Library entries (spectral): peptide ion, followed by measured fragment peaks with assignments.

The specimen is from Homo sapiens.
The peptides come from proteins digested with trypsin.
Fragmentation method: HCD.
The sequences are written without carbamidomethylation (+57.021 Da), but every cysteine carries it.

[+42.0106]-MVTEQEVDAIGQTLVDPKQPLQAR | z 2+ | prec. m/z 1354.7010
175.120 : 2 "y1"
246.157 : 3 "y2"
258.110 : 4 "int(EQ)"
356.165 : 3 "b3-H2O"
357.177 : 1 "int(QEV)"
359.157 : 3 "int(TEQ)"
374.177 : 2 "b3"
472.206 : 3 "int(QEVD)"
485.208 : 7 "b4-H2O"
488.200 : 2 "int(TEQE)"
503.217 : 6 "b4"
543.243 : 1
584.352 : 17 "y5"
587.271 : 2
631.280 : 4 "b5"
702.298 : 3
712.413 : 5 "y6"
760.319 : 19 "b6"
798.440 : 2
859.389 : 17 "b7"
867.999 : 7 "y16 2+"
925.519 : 1 "y17 2+"
937.559 : 100 "y8"
974.415 : 6 "b8"
1045.452 : 15 "b9"
1052.586 : 9 "y9"
1104.099 : 1
1140.532 : 1 "b10-H2O"
1151.652 : 3 "y10"
1158.539 : 10 "b10"
1223.982 : 1
1264.737 : 1 "y11"
1265.745 : 3
1346.201 : 3 "p-NH3 2+"
1365.780 : 5 "y12"
1550.868 : 11 "y14"
1663.939 : 3 "y15"
1734.990 : 1 "y16"
1850.005 : 3 "y17"
1950.061 : 1
Match probability: 99%